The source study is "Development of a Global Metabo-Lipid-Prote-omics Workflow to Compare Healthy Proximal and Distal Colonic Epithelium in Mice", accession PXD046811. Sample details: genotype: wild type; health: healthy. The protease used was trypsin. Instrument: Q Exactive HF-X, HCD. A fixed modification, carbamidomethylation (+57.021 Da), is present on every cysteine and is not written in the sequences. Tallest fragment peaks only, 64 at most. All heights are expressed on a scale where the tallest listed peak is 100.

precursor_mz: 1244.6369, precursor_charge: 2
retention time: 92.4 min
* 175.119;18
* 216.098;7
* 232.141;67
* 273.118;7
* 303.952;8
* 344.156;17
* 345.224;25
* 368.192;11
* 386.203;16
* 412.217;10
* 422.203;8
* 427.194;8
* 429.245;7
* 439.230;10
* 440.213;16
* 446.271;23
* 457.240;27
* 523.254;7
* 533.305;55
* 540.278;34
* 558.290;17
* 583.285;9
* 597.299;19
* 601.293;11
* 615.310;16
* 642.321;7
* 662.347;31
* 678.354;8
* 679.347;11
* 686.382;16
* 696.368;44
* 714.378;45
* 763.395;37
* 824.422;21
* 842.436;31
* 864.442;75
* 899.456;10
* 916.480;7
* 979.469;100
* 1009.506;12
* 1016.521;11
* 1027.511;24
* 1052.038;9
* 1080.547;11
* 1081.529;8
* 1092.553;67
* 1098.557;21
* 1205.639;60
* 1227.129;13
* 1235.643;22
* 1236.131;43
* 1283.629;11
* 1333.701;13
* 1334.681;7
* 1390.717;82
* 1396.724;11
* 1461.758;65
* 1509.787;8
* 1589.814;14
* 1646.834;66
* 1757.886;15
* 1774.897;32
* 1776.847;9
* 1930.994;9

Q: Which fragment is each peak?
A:
  175.119 y1+
  216.098 SQ internal
  232.141 y2+
  273.118 GSQ internal
  344.156 GSQA internal
  345.224 y3+
  368.192 b4-H2O+
  386.203 b4+
  429.245 y4-NH3+
  439.230 b5-H2O+
  440.213 b5-NH3+
  446.271 y4+
  457.240 b5+
  533.305 y5+
  540.278 b6-H2O+
  558.290 b6+
  597.299 b7-H2O+
  615.310 b7+
  662.347 y6+
  686.382 a8+
  696.368 b8-H2O+
  714.378 b8+
  763.395 y7+
  824.422 b9-H2O+
  842.436 b9+
  864.442 y8+
  899.456 b10+
  979.469 y9+
  1009.506 b11-H2O+
  1016.521 y20++
  1027.511 b11+
  1052.038 y21++
  1080.547 b12-H2O+
  1081.529 b12-NH3+
  1092.553 y10+
  1098.557 b12+
  1205.639 y11+
  1236.131 precursor-NH3++
  1283.629 b14+
  1333.701 y12+
  1390.717 y13+
  1396.724 b15+
  1461.758 y14+
  1589.814 y15+
  1646.834 y16+
  1774.897 y17+
  1930.994 y19+

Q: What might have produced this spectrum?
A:
* LGSQATGVQGQAGQLLDTTESTLGR (very strong)

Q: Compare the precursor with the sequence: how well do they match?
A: By calculation the m/z is 1244.6355, which means an error of +1.1 ppm.

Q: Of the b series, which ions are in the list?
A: b4, b5, b6, b7, b8, b9, b10, b11, b12, b14 and b15.